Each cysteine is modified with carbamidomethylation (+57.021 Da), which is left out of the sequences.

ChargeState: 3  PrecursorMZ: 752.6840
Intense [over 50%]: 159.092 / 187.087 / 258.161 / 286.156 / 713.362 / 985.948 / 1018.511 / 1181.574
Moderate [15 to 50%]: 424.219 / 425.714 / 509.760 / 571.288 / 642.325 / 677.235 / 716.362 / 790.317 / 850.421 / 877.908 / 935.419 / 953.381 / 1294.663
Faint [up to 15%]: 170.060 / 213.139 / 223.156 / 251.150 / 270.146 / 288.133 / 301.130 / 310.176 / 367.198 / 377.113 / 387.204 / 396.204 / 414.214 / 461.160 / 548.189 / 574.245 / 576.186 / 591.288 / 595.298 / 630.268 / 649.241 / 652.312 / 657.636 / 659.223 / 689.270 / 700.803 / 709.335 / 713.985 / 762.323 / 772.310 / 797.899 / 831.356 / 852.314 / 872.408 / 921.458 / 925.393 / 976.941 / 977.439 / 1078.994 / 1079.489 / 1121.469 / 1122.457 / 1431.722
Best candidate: VWTN[+0.9840]CYHIYPAHAAFGGYK [99%]
Chemical formula: C107H142N26O27S; Precursor mass error: +1.9 ppm; Intensity explained: 75%; Backbone bonds with an ion: 17 of 18; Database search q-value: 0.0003; From protein: Aldehyde dehydrogenase family protein (MXAN_5040, Q1D2C8); Measured neutral mass: 2255.030 Da
Assignments: 159.092: Imm-W | 223.156: internal-HI-28 | 251.150: internal-HI | 258.161: a2 | 286.156: b2 | 288.133: internal-WT | 301.130: internal-YH | 310.176: y2 | 367.198: y3 | 377.113: internal-TN[+0.9840]C | 387.204: b3 | 414.214: internal-YHI | 424.219: y4 | 425.714: y8^2+ | 461.160: internal-CYH | 509.760: y10^2+ | 571.288: y5 | 574.245: internal-CYHI | 576.186: internal-N[+0.9840]CYH | 591.288: y11^2+ | 595.298: internal-PAHAAF | 642.325: y6 | 657.636: y17^3+ | 713.362: y7 | 716.362: y13^2+ | 797.899: y14^2+ | 850.421: y8 | 877.908: y15^2+ | 921.458: y9 | 935.419: y16^2+ | 976.941: y17-18^2+ | 977.439: y17-17^2+ | 985.948: y17^2+ | 1018.511: y10 | 1078.994: y18^2+ | 1079.489: y18^2+ iso1 | 1181.574: y11 | 1294.663: y12 | 1431.722: y13

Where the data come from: Species of origin: Myxococcus xanthus DK 1622. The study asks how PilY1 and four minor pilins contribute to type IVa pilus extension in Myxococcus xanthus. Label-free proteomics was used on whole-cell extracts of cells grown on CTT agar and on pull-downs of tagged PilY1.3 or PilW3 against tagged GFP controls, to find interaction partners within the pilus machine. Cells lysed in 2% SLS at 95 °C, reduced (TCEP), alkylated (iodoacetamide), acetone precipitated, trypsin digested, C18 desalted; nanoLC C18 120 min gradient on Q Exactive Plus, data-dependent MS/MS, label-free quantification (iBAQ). Conditions of this sample: strain: DK1622 derivative. The enzyme used for digestion was trypsin.